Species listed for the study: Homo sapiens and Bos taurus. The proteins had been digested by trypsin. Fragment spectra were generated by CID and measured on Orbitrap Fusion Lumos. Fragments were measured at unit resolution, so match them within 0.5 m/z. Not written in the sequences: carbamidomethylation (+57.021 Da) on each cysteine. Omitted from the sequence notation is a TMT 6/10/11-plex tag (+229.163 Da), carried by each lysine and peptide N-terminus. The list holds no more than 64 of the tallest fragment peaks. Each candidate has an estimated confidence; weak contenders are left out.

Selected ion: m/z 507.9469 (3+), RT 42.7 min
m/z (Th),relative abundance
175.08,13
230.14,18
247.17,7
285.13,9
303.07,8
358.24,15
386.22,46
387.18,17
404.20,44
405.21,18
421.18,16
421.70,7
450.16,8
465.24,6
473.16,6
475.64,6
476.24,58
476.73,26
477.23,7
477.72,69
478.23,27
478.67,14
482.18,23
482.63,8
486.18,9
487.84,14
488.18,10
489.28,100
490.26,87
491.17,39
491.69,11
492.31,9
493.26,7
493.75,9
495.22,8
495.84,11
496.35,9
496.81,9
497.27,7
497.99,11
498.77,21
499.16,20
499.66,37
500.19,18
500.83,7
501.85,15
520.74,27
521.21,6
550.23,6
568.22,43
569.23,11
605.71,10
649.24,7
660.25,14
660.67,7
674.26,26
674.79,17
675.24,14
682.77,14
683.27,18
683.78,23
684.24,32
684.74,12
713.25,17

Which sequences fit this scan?
HDKDQQHR (prob. 98%)

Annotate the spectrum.
175.08 = y_1; 568.22 = y_4; 683.27 = y_5; 520.74 = y_6^2+; 386.22 = y_7^3+; 482.18 = b_2; 477.72 = b_4^2+; 605.71 = b_6^2+; 404.20 = b_6^3+; 674.26 = b_7^2+; 569.23 = y_4 13C

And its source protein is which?
Apolipoprotein L2 (APOL2, Q9BQE5, Homo sapiens), residues 71 to 78.